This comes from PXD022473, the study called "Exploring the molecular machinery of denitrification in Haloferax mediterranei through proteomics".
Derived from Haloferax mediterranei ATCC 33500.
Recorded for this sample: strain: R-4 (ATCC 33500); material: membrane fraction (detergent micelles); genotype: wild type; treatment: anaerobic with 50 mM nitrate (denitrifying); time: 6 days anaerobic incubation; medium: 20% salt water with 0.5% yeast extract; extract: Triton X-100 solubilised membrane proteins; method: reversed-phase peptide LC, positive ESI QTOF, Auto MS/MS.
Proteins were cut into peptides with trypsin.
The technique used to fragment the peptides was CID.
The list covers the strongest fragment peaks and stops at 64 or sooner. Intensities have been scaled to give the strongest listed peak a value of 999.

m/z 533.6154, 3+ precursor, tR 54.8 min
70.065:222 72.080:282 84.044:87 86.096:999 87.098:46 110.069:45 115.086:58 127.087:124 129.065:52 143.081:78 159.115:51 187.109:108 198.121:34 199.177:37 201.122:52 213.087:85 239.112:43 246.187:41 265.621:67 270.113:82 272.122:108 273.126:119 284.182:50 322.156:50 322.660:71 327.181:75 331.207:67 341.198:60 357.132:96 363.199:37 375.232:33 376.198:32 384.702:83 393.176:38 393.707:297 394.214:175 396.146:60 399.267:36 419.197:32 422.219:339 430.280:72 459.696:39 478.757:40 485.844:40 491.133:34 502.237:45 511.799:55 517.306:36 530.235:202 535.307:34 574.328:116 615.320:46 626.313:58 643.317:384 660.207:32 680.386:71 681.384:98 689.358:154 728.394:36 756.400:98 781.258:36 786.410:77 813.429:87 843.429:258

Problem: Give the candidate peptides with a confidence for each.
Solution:
* HTYQLLGPDGSVVGR (0.99)

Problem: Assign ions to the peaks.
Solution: {"331.207": "y(3)", "430.280": "y(4)", "517.306": "y(5)", "574.328": "y(6)", "689.358": "y(7)", "786.410": "y(8)", "393.707": "y(8)(2+)", "843.429": "y(9)", "422.219": "y(9)(2+)", "478.757": "y(10)(2+)", "535.307": "y(11)(2+)", "239.112": "b(2)", "530.235": "b(4)", "265.621": "b(4)(2+)", "643.317": "b(5)", "756.400": "b(6)", "813.429": "b(7)", "384.702": "y(8)-H2O(2+)", "502.237": "a(4)", "615.320": "a(5)", "187.109": "internal-SV", "213.087": "internal-PD", "393.176": "internal-TYQ", "70.065": "immonium P", "72.080": "immonium V", "84.044": "immonium Q-NH3", "86.096": "immonium L/I", "110.069": "immonium H", "87.098": "immonium L/I M+1"}

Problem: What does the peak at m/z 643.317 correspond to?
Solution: m/z 643.317: b(5), the first 5 residues (HTYQL), charge 1+.

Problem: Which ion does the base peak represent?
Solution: The signal at m/z 86.096 corresponds to immonium L/I, namely the immonium ion of leucine or isoleucine.

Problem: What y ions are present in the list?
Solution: y3, y4, y5, y6, y7, y8, y9, y10 and y11.